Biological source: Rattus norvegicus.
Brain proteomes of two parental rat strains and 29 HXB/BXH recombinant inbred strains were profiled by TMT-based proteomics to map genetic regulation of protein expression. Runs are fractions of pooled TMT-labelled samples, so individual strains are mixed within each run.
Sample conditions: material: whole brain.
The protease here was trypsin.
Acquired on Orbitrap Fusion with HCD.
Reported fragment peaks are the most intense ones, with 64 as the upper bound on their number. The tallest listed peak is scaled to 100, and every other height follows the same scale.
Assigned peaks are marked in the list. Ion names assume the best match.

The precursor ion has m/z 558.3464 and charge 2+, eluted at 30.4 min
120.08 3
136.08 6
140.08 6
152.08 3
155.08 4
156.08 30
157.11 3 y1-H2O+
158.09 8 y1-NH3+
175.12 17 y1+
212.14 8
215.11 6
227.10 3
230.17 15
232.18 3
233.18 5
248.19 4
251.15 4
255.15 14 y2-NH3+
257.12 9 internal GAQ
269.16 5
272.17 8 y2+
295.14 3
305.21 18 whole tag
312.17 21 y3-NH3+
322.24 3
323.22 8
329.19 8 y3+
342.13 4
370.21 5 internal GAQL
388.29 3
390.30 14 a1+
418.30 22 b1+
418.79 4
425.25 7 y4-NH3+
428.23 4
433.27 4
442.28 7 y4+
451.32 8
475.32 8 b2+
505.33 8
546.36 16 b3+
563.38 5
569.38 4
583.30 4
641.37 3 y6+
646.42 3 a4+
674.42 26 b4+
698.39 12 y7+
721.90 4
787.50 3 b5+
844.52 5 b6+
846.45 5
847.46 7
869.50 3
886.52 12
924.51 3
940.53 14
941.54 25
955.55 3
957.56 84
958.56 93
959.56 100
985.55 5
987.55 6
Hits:
1. (+304.21)-LGAQLGPR (confidence 99%)
Modified residues: a TMTpro tag on the N-terminus
Monoisotopic mass: 1114.6783 Da
Mass error: -0.1 ppm
Backbone bonds with an ion: 7 of 7
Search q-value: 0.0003
Residues the ladder does not order: none